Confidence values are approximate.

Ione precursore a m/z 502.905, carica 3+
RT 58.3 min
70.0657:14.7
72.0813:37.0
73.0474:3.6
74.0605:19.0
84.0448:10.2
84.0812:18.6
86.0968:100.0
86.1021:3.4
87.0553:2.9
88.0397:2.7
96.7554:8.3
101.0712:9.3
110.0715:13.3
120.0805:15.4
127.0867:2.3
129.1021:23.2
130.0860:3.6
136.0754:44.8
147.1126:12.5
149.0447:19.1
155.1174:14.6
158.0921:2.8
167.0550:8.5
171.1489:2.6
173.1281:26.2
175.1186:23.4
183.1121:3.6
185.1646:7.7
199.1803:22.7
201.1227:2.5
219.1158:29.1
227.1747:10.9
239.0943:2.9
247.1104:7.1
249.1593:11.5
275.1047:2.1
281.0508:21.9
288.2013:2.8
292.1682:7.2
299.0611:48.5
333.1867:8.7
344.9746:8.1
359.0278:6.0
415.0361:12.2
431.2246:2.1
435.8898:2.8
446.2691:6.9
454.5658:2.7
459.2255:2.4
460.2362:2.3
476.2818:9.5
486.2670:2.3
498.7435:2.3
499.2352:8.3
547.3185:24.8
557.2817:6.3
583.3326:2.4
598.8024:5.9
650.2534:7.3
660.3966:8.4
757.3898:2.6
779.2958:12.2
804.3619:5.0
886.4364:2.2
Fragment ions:
  72.0813 immonium V
  74.0605 immonium T
  84.0448 immonium E-H2O
  86.0968 immonium L/I
  101.0712 immonium Q
  110.0715 immonium H
  158.0921 y1-NH3
  175.1186 y1
  183.1121 b2-CH4SO
  219.1158 a2
  247.1104 b2
  292.1682 y5 2+
  333.1867 y3
  446.2691 y4
  498.7435 y9-H2O 2+
  499.2352 y9-NH3 2+
  557.2817 y10 2+
  583.3326 y5
  757.3898 y7
  886.4364 y8
Proposed peptide: M(ox)VM(ox)VQESSHITGR [99%]
Modifications: oxidation on M1 and oxidation on M3; Chemical formula: C60H103N19O22S2; Backbone bonds with an ion: 8 of 12; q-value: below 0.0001; Protein match: K Homology domain-containing protein (TRIADDRAFT_53440, B3RP85); Protein positions: 237-249; Measured neutral mass: 1505.693 Da; Order taken from the database: M1-V2, V4-Q5, T11-G12

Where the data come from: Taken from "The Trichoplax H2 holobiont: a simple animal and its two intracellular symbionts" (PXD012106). Material from Trichoplax sp. H2 was analysed. The sample: material: whole animals. The digesting enzyme was trypsin. The fragmentation method was HCD, and the measurements were made on Q Exactive.